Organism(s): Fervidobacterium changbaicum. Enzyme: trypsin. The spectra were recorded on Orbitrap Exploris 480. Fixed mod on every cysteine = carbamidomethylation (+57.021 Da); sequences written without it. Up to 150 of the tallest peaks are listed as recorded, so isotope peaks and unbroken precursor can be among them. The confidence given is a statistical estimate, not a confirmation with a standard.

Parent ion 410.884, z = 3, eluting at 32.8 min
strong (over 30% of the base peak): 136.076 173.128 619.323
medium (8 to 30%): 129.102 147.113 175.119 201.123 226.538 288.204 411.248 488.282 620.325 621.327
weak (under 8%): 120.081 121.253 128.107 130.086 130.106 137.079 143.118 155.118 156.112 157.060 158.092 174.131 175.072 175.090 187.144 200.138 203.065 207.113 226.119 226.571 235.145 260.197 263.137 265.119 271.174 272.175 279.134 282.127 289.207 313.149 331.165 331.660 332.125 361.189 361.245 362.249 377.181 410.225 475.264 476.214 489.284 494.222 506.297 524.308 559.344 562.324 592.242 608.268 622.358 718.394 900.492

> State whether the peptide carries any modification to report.
No modification to report.

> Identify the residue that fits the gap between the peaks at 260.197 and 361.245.
The gap amounts to 101.048; the matching residue is threonine (T) at residue mass 101.048.

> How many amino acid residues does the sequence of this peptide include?
The peptide has 10 residues.

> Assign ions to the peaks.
{"147.113": "y1 +K", "260.197": "y2 +I", "361.245": "y3 +T", "524.308": "y4 +Y", "900.492": "y7 +YNV", "203.065": "b2 +SD", "331.165": "b3 +K", "494.222": "b4 +Y", "608.268": "b5 +N", "129.102": "y1-H2O", "130.086": "y1-NH3", "506.297": "y4-H2O", "313.149": "b3-H2O", "476.214": "b4-H2O", "175.072": "a2", "377.181": "int(YNV)", "136.076": "immonium Y", "130.106": "y1-H2O+i", "137.079": "immonium Y+i", "362.249": "y3+i"}

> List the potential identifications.
1) SDKYNVYTIK 99%

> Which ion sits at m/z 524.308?
Peak m/z 524.308 -> y4: the last 4 residues (YTIK), charge 1+.

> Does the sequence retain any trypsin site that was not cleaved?
1 altogether: after K3.

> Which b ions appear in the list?
b2, b3, b4 and b5.